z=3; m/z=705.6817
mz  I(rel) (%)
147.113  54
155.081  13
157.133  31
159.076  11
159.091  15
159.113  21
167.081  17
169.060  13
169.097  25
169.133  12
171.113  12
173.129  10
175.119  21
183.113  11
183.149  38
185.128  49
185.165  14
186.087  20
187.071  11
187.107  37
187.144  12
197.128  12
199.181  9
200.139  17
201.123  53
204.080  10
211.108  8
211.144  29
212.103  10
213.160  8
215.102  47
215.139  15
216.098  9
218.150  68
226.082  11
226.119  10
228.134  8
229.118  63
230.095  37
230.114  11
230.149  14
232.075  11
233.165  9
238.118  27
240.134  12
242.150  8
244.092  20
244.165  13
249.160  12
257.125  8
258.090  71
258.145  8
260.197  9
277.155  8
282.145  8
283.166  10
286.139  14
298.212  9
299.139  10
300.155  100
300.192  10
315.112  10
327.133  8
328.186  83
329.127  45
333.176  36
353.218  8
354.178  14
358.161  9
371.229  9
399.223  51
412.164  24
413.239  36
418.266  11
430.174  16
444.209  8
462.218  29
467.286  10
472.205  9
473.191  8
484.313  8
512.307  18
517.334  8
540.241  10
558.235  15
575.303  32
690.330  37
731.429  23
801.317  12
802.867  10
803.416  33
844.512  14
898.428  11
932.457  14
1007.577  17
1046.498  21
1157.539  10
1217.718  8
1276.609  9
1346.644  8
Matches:
1) VDLALPC[+57.0215]ATQNELDLEDAK, 0.50
2) VDLALPC[+57.0215]ATQNELDIEDAK, 0.50
These differ only by I and L, which have the same mass.
Measured neutral mass: 2114.023 Da
Fragment assignments for the leading candidate: 147.113 (y1) | 218.150 (y2) | 333.176 (y3) | 462.218 (y4) | 575.303 (y5) | 690.330 (y6) | 803.416 (y7) | 932.457 (y8) | 1046.498 (y9) | 1346.644 (y12) | 215.102 (b2) | 328.186 (b3) | 399.223 (b4) | 512.307 (b5) | 200.139 (y2-H2O) | 201.123 (y2-NH3) | 444.209 (y4-H2O) | 1157.539 (y10-NH3) | 187.107 (a2) | 300.192 (a3) | 371.229 (a4) | 484.313 (a5) | 298.212 (internal LAL) | 300.155 (internal DLA) | 329.127 (internal PC[+57.0215]A) | 358.161 (internal ELD) | 413.239 (internal DLAL) | 430.174 (internal PC[+57.0215]AT) | 472.205 (internal NELD) | 558.235 (internal PC[+57.0215]ATQ)

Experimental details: Digestion enzyme: trypsin. Acquired on Q Exactive with HCD.